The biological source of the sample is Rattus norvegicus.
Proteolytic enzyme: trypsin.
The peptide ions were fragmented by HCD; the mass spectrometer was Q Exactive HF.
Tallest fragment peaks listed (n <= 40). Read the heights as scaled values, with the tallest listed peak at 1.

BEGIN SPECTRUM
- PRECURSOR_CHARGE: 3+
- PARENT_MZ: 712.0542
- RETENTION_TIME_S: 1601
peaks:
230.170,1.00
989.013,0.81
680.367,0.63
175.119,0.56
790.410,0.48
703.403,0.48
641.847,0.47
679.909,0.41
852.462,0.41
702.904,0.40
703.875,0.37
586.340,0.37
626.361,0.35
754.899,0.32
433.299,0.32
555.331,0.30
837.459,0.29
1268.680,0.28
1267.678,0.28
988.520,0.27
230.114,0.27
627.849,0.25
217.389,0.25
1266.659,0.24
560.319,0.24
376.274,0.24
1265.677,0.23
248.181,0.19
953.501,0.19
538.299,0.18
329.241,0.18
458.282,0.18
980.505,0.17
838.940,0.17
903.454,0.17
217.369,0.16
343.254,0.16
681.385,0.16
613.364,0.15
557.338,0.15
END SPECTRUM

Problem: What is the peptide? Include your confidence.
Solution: (+229.16)-VEC(+57.02)GSK(+229.16)YPEAPPSVR
Match confidence: 99%
Not ruled out: nothing close

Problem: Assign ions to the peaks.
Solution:
ion	m/z
y1	175.119
y5	555.331
y6	626.361
y8	852.462
y14++	903.454
b1	329.241
b2	458.282
b6++	560.319
b7++	641.847
b9++	754.899
b10++	790.410
b11++	838.940
b14++	980.505
y5-NH3	538.299
b7-NH3	1265.677
tag ion	230.170

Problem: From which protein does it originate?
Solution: Ubiquitin-conjugating enzyme E2 variant 2 (Ube2v2, Q7M767), residues 67 to 81.

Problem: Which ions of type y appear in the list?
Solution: y1, y5, y6, y8 and y14.

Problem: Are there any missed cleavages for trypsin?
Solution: 1 left uncut: after K6.

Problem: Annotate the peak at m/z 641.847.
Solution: Ion: b7++. m/z: 641.847. Corresponds to the first 7 residues (VECGSKY), charge 2+.